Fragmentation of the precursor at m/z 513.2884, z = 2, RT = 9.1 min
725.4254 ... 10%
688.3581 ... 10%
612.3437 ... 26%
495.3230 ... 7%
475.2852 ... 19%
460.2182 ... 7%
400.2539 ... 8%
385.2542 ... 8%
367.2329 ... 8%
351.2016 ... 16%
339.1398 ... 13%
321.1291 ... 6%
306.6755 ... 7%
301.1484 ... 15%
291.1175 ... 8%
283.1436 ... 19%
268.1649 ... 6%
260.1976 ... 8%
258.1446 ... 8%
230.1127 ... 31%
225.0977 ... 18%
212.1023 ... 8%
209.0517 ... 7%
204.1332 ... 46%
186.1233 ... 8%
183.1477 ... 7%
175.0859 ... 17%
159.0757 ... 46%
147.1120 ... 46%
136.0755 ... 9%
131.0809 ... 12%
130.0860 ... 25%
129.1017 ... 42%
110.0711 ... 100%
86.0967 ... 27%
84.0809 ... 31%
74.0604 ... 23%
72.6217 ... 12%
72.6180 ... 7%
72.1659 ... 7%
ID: TGAALHSQLK (0.99)
Theoretical neutral mass: 1024.5665 Da; Explained intensity: 67%; Bond coverage: 7 of 9; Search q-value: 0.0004; Species: Nitrospira moscoviensis; Neutral mass: 1024.562 Da
Peaks accounted for:
725.4254 ... 10% = y6
688.3581 ... 10% = unknown
612.3437 ... 26% = y5
495.3230 ... 7% = unknown
475.2852 ... 19% = y4
460.2182 ... 7% = unknown
400.2539 ... 8% = unknown
385.2542 ... 8% = unknown
367.2329 ... 8% = unknown
351.2016 ... 16% = unknown
339.1398 ... 13% = unknown
321.1291 ... 6% = unknown
306.6755 ... 7% = y5²⁺
301.1484 ... 15% = b4
291.1175 ... 8% = unknown
283.1436 ... 19% = unknown
268.1649 ... 6% = unknown
260.1976 ... 8% = y2
258.1446 ... 8% = unknown
230.1127 ... 31% = b3
225.0977 ... 18% = internal-HS
212.1023 ... 8% = b3-H2O
209.0517 ... 7% = unknown
204.1332 ... 46% = unknown
186.1233 ... 8% = unknown
183.1477 ... 7% = unknown
175.0859 ... 17% = unknown
159.0757 ... 46% = b2
147.1120 ... 46% = y1
136.0755 ... 9% = unknown
131.0809 ... 12% = a2
130.0860 ... 25% = y1-NH3
129.1017 ... 42% = y1-H2O
110.0711 ... 100% = imm. H
86.0967 ... 27% = imm. L/I
84.0809 ... 31% = imm. K-NH3
74.0604 ... 23% = a1
72.6217 ... 12% = unknown
72.6180 ... 7% = unknown
72.1659 ... 7% = unknown

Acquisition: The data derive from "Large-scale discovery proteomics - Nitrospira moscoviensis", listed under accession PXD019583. Sample source (organism): Nitrospira moscoviensis. Enzymatic digestion was performed using trypsin. Data were collected on Q Exactive.